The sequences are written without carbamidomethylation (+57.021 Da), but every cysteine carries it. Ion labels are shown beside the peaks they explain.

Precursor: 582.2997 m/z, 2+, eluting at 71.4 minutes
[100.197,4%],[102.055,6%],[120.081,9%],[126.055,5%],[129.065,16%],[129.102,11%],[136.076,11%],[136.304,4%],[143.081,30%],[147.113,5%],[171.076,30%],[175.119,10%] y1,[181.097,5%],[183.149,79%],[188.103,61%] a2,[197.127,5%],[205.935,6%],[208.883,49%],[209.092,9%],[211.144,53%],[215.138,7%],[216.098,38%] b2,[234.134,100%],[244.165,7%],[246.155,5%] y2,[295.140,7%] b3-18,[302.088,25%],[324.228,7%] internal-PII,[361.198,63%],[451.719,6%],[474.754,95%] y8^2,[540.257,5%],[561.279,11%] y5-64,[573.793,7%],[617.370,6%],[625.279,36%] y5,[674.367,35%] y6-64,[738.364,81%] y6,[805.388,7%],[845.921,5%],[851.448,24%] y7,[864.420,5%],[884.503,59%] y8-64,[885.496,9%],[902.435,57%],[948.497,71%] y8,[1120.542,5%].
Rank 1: NTPIIMM(+15.99)TAR
Confidence: tentative
Could also be: NTPIIM(+15.99)MTAR - tentative
The site of the modification is ambiguous.
Protein match: DNA-binding response regulator (BSQ49_07230, A0A3S6QPU3)
Location: 72-81
Protein's organism: Liquorilactobacillus hordei
Neutral mass: 1162.585 Da

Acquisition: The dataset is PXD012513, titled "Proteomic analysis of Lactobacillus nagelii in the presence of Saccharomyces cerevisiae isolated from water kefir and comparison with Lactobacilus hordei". Experimental condition: organism: Liquorilactobacillus hordei; strain: TMW 1.1822; material: whole culture cells; treatment: none (single culture); time: 10 hour; medium: water kefir medium. Peptides were generated by digestion with trypsin. The instrument in this experiment was Q Exactive HF; ions were fragmented by HCD.